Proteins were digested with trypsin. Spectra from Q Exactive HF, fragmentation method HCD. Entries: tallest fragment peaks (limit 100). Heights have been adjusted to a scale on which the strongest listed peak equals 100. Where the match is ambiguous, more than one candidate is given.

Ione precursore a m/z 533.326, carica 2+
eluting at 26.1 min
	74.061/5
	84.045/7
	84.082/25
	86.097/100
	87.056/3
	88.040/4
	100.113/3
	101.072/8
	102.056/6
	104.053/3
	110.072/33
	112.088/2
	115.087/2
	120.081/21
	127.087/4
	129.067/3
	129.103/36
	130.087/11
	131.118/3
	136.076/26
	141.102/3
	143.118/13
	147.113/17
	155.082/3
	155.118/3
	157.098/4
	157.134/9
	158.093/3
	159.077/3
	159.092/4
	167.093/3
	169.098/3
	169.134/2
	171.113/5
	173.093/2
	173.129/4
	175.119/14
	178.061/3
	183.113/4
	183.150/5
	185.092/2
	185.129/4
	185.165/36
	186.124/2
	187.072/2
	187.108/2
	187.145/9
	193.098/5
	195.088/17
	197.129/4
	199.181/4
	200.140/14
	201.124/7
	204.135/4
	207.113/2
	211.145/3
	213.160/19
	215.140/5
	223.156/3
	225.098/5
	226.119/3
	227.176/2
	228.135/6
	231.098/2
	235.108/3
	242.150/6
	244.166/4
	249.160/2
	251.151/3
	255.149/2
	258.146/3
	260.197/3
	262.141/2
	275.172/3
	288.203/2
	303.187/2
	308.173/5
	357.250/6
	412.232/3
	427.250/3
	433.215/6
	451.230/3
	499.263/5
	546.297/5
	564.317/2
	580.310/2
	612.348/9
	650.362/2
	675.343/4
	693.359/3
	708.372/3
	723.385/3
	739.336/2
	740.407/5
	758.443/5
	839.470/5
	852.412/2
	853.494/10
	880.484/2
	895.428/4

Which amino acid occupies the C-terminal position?
K (lysine).

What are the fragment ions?
- Q-NH3 immonium, 84.045
- K-NH3 immonium, 84.082
- L/I immonium, 86.097
- Q immonium, 101.072
- H immonium, 110.072
- y1-H2O, 129.103
- y1-NH3, 130.087
- y1, 147.113
- a2, 185.165
- y2-H2O, 186.124
- y2-NH3, 187.108
- y2, 204.135
- b2, 213.160
- y3-NH3, 258.146
- y3, 275.172
- y4, 412.232
- y8^2, 427.250
- y5, 499.263
- y6, 612.348
- y7-NH3, 723.385
- y7, 740.407
- y8, 853.494

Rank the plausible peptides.
IVIQLSHAGK
Certainty: almost certain, 99%

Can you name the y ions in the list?
y1, y2, y3, y4, y5, y6, y7 and y8.